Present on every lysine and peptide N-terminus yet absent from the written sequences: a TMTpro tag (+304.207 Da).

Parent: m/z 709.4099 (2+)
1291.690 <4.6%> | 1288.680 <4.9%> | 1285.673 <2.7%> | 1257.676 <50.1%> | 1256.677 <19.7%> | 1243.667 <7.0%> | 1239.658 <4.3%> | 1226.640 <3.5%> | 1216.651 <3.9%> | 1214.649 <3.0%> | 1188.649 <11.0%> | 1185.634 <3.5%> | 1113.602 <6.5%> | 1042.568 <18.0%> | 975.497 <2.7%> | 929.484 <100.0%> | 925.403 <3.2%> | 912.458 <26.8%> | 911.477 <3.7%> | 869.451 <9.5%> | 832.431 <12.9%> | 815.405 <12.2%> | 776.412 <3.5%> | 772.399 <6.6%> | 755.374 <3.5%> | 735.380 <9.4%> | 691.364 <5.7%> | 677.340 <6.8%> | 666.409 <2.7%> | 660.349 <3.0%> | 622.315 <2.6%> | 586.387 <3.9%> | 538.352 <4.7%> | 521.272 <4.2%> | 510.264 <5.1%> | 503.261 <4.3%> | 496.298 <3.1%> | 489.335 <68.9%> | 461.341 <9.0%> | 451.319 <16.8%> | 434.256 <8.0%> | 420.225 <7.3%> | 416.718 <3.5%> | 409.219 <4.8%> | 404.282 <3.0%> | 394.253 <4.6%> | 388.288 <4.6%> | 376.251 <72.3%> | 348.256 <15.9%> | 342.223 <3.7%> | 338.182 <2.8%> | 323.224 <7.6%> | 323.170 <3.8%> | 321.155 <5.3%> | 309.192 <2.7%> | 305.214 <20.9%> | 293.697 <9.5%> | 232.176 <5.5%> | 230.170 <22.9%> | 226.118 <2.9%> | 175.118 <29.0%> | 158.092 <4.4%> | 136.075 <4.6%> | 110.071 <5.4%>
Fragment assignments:
Imm-Y: 136.075
y1-NH3: 158.092
y1: 175.118
internal-PQ: 226.118
intact tag: 305.214
y2-NH3: 321.155
internal-PPQ: 323.170
y2: 338.182
a1: 348.256
b1: 376.251
y3: 409.219
y7++: 416.718
internal-PPPQ: 420.225
a2: 461.341
b2: 489.335
y4: 510.264
internal-PPPQT: 521.272
b3: 586.387
y6: 735.380
y7-NH3: 815.405
y7: 832.431
y8-H2O: 911.477
y8-NH3: 912.458
y8: 929.484
y9: 1042.568
Candidate sequences: {"ALPPPQTAYR": "high"}
PTMs: only the fixed ones
Chemical formula: C59[13C]7H105N15[15N]2O17
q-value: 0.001
Observed mass: 1416.805 Da

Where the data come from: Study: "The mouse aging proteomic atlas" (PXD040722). This one is from Mus musculus. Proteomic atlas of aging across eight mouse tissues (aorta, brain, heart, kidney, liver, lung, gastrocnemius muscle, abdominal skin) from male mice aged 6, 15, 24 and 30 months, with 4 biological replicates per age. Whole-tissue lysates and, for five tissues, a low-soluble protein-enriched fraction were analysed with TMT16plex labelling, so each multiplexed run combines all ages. Recorded for this sample: strain: C57BL/6J; genotype: wild type; mixed in run: ages 6, 15, 24 and 30 months. The digest was prepared with trypsin. The instrument was Orbitrap Fusion Lumos.